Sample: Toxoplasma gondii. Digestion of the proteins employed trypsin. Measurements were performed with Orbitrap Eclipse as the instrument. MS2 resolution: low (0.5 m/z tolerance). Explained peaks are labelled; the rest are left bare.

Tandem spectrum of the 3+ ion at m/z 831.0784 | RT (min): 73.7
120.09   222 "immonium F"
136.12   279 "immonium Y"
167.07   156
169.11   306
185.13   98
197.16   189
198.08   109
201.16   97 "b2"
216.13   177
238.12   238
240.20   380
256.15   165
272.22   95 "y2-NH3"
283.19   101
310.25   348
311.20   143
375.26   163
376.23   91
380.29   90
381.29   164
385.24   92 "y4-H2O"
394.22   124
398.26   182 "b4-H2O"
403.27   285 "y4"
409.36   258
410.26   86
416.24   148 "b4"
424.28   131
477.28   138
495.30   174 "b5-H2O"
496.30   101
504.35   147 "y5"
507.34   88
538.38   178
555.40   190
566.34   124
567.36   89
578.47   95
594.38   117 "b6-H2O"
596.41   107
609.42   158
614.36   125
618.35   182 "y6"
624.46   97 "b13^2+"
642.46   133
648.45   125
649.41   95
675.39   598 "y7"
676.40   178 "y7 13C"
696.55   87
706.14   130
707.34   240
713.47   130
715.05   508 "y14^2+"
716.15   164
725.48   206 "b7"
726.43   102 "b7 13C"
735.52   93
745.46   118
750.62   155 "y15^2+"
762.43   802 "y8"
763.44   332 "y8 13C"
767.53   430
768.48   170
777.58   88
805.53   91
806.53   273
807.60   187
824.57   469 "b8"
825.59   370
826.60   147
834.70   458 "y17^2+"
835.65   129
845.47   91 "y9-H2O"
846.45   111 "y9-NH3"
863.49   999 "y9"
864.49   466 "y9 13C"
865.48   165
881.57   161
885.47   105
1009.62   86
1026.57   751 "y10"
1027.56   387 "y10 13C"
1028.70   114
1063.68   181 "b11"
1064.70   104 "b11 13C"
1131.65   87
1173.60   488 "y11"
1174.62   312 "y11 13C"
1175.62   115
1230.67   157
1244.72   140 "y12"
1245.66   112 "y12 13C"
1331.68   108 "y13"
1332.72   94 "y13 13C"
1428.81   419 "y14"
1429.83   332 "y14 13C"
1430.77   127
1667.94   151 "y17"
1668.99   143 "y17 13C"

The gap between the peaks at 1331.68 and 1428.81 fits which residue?
The spacing of 97.13 matches proline (P), whose residue mass is 97.05.

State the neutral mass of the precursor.
2490.213 Da, obtained as 3 × (m/z − 1.00728).

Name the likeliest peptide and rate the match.
1. EASQPVLVPAAPSAFYTSGNTGGNR (99%)

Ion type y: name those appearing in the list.
y4, y5, y6, y7, y8, y9, y10, y11, y12, y13, y14, y15 and y17.

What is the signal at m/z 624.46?
Peak m/z 624.46 -> b13^2+: the first 13 residues (EASQPVLVPAAPS), charge 2+.

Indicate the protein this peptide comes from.
Uncharacterized protein (TGME49_320030, A0A125YRH1), residues 482 to 506.

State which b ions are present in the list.
b2, b4, b7, b8, b11 and b13.